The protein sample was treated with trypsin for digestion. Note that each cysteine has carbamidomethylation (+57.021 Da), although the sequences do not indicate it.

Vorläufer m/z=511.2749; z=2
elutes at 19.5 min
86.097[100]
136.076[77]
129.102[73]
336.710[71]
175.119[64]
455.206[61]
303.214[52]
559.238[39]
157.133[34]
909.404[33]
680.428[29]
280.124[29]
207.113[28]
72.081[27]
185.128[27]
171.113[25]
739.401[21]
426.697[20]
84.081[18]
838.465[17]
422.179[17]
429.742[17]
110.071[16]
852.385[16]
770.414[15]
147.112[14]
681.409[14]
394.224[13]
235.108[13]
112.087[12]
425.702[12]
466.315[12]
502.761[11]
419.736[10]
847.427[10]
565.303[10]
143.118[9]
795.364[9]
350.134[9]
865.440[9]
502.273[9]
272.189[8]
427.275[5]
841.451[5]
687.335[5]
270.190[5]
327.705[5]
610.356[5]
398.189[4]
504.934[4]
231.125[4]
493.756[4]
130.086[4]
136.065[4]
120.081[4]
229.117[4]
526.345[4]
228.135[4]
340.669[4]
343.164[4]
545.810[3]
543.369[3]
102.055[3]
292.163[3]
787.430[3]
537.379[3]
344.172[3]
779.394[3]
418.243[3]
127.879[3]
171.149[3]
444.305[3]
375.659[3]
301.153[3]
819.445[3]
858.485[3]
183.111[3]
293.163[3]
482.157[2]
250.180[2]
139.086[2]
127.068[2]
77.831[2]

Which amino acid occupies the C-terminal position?
Arginine, R.

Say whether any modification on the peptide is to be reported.
No.

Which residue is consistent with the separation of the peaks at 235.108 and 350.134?
The residue matching the gap of 115.026 is aspartate (D), residue mass 115.027.

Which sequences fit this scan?
1. YADEVIRR	95%

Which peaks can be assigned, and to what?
{"imm V": 72.081, "imm L/I": 86.097, "imm E": 102.055, "imm R-NH3": 112.087, "imm Y": 136.076, "y1": 175.119, "a2": 207.113, "int. EV": 229.117, "b2": 235.108, "int. IR": 270.190, "y4++": 272.189, "y5-H2O++": 327.705, "y5++": 336.710, "b3": 350.134, "y6++": 394.224, "y3-NH3": 427.275, "y7++": 429.742, "y3": 444.305, "precursor-H2O++": 502.273, "precursor-NH3++": 502.761, "y4-NH3": 526.345, "y4": 543.369, "y6-NH3": 770.414, "y6": 787.430, "y7-NH3": 841.451, "b7": 847.427, "y7": 858.485}

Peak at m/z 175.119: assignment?
m/z 175.119 is y1: the last residue (R), charge 1+.